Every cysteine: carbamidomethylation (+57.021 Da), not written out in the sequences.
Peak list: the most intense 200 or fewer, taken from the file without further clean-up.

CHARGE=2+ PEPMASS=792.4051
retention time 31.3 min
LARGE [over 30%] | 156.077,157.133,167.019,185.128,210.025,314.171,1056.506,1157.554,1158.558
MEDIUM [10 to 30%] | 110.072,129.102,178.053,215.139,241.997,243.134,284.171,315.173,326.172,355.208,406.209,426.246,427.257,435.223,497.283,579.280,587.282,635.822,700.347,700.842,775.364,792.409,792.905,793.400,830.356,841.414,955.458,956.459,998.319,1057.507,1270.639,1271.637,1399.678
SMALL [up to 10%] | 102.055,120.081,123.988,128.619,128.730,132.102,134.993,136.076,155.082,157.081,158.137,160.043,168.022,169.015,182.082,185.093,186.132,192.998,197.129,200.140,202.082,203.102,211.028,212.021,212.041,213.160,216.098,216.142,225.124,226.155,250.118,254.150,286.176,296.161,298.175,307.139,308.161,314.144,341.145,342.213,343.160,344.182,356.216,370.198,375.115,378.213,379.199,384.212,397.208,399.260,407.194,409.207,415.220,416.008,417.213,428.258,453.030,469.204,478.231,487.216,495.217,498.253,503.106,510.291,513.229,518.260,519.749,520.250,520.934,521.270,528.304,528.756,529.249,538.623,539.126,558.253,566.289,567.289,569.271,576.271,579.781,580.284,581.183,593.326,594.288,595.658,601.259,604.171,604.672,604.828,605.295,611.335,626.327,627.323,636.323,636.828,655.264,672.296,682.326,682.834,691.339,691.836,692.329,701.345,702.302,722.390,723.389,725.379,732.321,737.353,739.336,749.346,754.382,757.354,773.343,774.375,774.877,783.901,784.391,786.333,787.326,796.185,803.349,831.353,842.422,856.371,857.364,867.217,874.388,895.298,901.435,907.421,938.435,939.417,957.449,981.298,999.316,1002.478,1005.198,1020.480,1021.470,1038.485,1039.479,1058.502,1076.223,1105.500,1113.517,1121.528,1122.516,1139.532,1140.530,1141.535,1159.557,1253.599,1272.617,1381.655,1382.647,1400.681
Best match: AIEITTNSQEAAAKH (99%)
Chemical formula: C66H110N20O25
Calculated monoisotopic mass: 1582.7951 Da
Precursor mass error: +0.3 ppm
Share of listed intensity explained: 61%
Bond coverage: 13 of 14
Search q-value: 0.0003
From protein: Major vault protein (MVP, Q14764)
Species: Homo sapiens
Observed mass: 1582.796 Da
Specificity: one end was not made by the enzyme
Order not fixed by the main ion series: A1-I2
Peaks accounted for: 102.055: E immonium, 110.072: H immonium, 156.077: y1, 157.081: y1 isotope, 157.133: a2, 158.137: a2 isotope, 185.093: TT-18 internal, 185.128: b2, 186.132: b2 isotope, 197.129: IT-18 internal, 200.140: AK internal, 202.082: NS internal, 203.102: TT internal, 215.139: IT internal, 216.098: TN internal, 216.142: IT internal isotope, 225.124: IE-18 internal, 243.134: IE internal, 284.171: y2, 286.176: a3, 296.161: b3-18, 314.171: b3, 315.173: b3 isotope, 326.172: EIT-18 internal, 342.213: AAAK internal, 343.160: EAAA internal, 344.182: EIT internal, 355.208: y3, 356.216: IEI internal, 399.260: a4, 426.246: y4, 427.257: b4, 428.258: b4 isotope, 478.231: y9^2, 497.283: y5, 510.291: b5-18, 519.749: y10-18^2, 528.304: b5, 528.756: y10^2, 579.280: y11^2, 579.781: y11^2 isotope, 580.284: y11^2 2nd isotope, 611.335: b6-18, 626.327: y6, 635.822: y12^2, 636.323: y12^2 isotope, 636.828: y12^2 2nd isotope, 691.339: y13-18^2, 691.836: y13-17^2, 700.347: y13^2, 725.379: b7-18, 737.353: y7-17, 754.382: y7, 792.409: precursor^2, 792.905: precursor^2 isotope, 793.400: precursor^2 2nd isotope, 841.414: y8, 842.422: y8 isotope, 938.435: y9-17, 955.458: y9, 956.459: y9 isotope, 1039.479: y10-17, 1056.506: y10, 1057.507: y10 isotope, 1058.502: y10 2nd isotope, 1140.530: y11-17, 1141.535: y11-17 isotope, 1157.554: y11, 1158.558: y11 isotope, 1159.557: y11 2nd isotope, 1270.639: y12, 1271.637: y12 isotope, 1399.678: y13, 1400.681: y13 isotope

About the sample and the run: Sample organism: Homo sapiens. Sarkosyl-insoluble filaments, HFIP disassembly, urea, reduction/alkylation, chymotrypsin digestion, STAGE-tip fractionation (5-60% MeCN), nanoLC C18, Q Exactive Plus, DDA top15. Sample details: material: prefrontal cortex, sarkosyl-insoluble filament extract; clinical group: FTLD-TDP type C; extract: sarkosyl-insoluble, chymotrypsin digest; fraction: 1. Protein cleavage by chymotrypsin. Measured on Q Exactive Plus (HCD).